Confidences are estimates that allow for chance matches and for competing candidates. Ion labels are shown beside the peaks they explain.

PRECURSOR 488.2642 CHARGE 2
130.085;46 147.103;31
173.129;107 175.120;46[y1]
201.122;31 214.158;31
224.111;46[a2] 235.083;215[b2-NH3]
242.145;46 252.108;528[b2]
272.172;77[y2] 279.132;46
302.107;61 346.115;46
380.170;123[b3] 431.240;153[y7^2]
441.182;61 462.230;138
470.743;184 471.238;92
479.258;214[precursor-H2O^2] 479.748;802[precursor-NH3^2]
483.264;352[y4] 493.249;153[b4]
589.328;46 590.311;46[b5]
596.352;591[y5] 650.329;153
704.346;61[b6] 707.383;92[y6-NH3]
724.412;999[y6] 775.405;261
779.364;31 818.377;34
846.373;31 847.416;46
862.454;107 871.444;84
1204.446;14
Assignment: NHQLPNPR
Chance of being right: 90%
Modifications: none
Molecular formula: C41H66N16O12
Calculated mass: 974.5046 Da
Intensity explained: 72%
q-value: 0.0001
Measured neutral mass: 974.514 Da
Order not shown by the fragments: none

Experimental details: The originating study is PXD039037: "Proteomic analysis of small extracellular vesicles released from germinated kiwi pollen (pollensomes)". In terms of species, the sample is from Actinidia chinensis. Sample conditions: material: extracellular vesicles from pollen; treatment: germinated pollen; medium: germination medium (10% sucrose, boric acid, calcium nitrate). Enzyme: trypsin. Note that the instrument was TripleTOF 6600.